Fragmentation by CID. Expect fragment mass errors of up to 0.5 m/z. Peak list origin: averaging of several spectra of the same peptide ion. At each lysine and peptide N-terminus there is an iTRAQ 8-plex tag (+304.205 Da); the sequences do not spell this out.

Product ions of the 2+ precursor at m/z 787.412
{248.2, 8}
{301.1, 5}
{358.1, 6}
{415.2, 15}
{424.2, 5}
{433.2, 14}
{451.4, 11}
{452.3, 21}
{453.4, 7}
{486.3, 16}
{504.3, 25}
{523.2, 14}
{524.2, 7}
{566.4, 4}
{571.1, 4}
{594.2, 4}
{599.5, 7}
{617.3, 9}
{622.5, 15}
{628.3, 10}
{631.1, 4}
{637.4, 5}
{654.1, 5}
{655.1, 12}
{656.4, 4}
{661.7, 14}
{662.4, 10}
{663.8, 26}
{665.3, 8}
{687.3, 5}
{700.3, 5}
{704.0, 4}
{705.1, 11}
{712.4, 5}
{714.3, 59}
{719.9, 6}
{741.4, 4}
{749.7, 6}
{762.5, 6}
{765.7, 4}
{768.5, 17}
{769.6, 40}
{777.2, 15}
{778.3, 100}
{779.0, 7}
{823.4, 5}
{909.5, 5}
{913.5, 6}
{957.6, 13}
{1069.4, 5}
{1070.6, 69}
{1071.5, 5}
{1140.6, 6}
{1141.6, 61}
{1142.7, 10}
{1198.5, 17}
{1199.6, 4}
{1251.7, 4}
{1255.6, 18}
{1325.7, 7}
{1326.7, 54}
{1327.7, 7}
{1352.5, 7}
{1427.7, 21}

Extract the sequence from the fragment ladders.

The neutral mass is 1572.809 Da for the 2+ precursor at m/z 787.412.

y ions, from the C-terminus, starting at water plus a proton (19.018):
y2 248.2: +229.2 = maybe D + N, or Q + T; order not shown
y 433.2: +185.0 = maybe A + N, or G + Q; order not shown
y 504.3: +71.1 = A
y 617.3: +113.0 = L/I
y 909.5: +292.2 = maybe E + Y; order not shown
Spacing between the final y ion and MH+: 664.3 = residues left unassigned

b ions read from the N-terminal end; the starting point is a proton (1.007):
b1 452.3: +451.3 = F with the terminal +304.21
b2 566.4: +114.1 = N
b3 665.3: +98.9 = V
b5 957.6: +292.3 = maybe E + Y; order not shown
b6 1070.6: +113.0 = L/I
b7 1141.6: +71.0 = A
b 1255.6: +114.0 = tentatively N, or G + G
b 1326.7: +71.1 = A
b 1427.7: +101.0 = T
Step from the last b ion to MH+ less water: 128.1 = Q

Together the steps give FNV<gap 292.3>LA<gap 114.0>ATQ, with each open stretch written as its mass. I and L are not distinguished.

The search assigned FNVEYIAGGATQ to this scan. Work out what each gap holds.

Gap 292.3 -> EY (292.106)
Gap 114.0 -> GG (114.043)
Its calculated mass is 1572.809 Da, and the precursor gives 1572.809.

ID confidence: almost certain, 99%
Assignments: 778.3 [p-H2O++] | 1070.6 [b6+] | 1141.6 [b7+] | 1326.7 [b10+] | 504.3 [y6+] | 1427.7 [b11+] | 452.3 [b1+] | 1255.6 [b9+] | 486.3 [y6-H2O+] | 415.2 [y5-H2O+] | 433.2 [y5+] | 957.6 [b5+] | 1142.7 [b7+ 13C] | 617.3 [y7+] | 665.3 [b3+] | 248.2 [y2+] | 453.4 [b1+ 13C] | 1327.7 [b10+ 13C] | 358.1 [y4-H2O+] | 637.4 [a3+] | 909.5 [y9+] | 301.1 [y3-H2O+] | 1071.5 [b6+ 13C] | 424.2 [a1+] | 566.4 [b2+]